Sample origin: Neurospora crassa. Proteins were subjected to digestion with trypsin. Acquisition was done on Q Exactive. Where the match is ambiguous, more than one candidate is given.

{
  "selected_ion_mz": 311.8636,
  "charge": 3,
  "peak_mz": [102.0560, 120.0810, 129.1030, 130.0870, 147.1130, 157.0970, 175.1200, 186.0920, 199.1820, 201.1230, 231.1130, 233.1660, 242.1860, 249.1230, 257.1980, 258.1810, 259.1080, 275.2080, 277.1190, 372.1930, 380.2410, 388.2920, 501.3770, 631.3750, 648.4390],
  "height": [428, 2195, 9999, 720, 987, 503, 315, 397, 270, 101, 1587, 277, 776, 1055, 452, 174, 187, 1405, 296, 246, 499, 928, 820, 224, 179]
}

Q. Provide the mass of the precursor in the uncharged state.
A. The neutral mass is 932.569 Da, from (m/z − 1.00728) × 3.

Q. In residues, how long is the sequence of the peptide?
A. It contains 8 residues.

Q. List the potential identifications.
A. GVEFLLKK - 0.99

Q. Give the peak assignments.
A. 147.11 -> y1, 275.21 -> y2, 388.29 -> y3, 501.38 -> y4, 648.44 -> y5, 157.10 -> b2, 130.09 -> y1-NH3, 257.20 -> y2-H2O, 258.18 -> y2-NH3, 380.24 -> y6-H2O++, 129.10 -> a2, 242.19 -> int. LK, 249.12 -> int. EF-CO, 259.11 -> int. EF-H2O, 277.12 -> int. EF, 102.06 -> E immonium, 120.08 -> F immonium

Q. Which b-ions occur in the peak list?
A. b2.

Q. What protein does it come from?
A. Dihydrolipoyl dehydrogenase (NCU02407, Q7S477), residues 134 to 141.

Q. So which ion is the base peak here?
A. Ion a2 is the peak at m/z 129.1030: the first 2 residues (GV), charge 1+, minus CO.